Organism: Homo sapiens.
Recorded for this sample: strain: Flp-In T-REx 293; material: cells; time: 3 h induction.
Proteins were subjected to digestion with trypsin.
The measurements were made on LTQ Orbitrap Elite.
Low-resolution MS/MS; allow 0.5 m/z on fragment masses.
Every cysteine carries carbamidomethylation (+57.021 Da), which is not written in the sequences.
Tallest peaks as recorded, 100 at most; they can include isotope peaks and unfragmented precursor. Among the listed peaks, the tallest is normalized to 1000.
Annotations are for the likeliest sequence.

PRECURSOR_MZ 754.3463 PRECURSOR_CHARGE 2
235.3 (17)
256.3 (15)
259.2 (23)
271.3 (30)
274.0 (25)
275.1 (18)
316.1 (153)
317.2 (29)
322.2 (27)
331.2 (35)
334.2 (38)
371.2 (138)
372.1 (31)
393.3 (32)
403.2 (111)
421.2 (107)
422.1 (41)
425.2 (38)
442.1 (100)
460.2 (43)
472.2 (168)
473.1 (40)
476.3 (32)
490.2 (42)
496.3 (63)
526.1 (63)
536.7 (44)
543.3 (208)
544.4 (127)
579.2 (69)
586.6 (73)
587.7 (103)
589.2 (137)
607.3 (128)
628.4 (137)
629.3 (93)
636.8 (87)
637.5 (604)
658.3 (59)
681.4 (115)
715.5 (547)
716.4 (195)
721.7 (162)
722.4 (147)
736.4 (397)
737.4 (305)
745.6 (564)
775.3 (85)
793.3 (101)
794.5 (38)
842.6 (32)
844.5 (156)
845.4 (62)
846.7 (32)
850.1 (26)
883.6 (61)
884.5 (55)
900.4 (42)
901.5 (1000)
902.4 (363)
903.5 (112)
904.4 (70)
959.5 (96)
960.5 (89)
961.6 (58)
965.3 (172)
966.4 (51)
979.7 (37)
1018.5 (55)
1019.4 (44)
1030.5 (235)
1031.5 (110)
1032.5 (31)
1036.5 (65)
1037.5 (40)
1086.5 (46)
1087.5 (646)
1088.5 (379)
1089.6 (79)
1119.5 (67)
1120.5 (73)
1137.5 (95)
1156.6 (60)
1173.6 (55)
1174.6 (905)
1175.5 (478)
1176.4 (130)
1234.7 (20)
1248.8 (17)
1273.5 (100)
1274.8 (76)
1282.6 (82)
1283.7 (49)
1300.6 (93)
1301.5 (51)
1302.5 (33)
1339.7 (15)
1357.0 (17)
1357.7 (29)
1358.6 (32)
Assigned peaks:
| m/z | ion |
|---|---|
| 901.5 | y9 |
| 1174.6 | y12 |
| 1087.5 | y11 |
| 637.5 | y13^2+ |
| 745.6 | p-H2O^2+ |
| 715.5 | y7 |
| 1175.5 | y12 iso1 |
| 1088.5 | y11 iso1 |
| 902.4 | y9 iso1 |
| 1030.5 | y10 |
| 543.3 | y5 |
| 716.4 | y7 iso1 |
| 965.3 | b10 |
| 472.2 | y4 |
| 844.5 | y8 |
| 316.1 | b3-H2O |
| 371.2 | y3 |
| 589.2 | b6-H2O |
| 628.4 | y13-H2O^2+ |
| 607.3 | b6 |
| 403.2 | b4-H2O |
| 1031.5 | y10 iso1 |
| 421.2 | b4 |
| 587.7 | y12^2+ |
| 793.3 | b8 |
| 1273.5 | y13 |
| 1137.5 | b12 |
| 1300.6 | b13 |
| 775.3 | b8-H2O |
| 1282.6 | b13-H2O |
| 1119.5 | b12-H2O |
| 1036.5 | b11 |
| 845.4 | y8 iso1 |
| 1156.6 | y12-H2O |
| 658.3 | y6 |
| 1018.5 | b11-H2O |
| 1301.5 | b13 iso1 |
| 966.4 | b10 iso1 |
| 1283.7 | b13-H2O iso1 |
| 1019.4 | b11-H2O iso1 |
| 460.2 | b5-H2O |
| 422.1 | b4 iso1 |
| 473.1 | y4 iso1 |
| 1037.5 | b11 iso1 |
| 334.2 | b3 |
| 393.3 | a4 |
| 372.1 | y3 iso1 |
| 1357.7 | b14 |
Proposed peptide: FSVSGEGEGDATYGK[Label:2H(4)] (confidence 99%)
Modifications: a SILAC label on K15
Formula: C64H90[2H]4N16O26
Precursor mass error: +0.3 ppm
Matched intensity: 72%
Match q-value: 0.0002
Protein: Green fluorescent protein (GFP, P42212)
Measured neutral mass: 1506.678 Da
Order taken from the database: F1-S2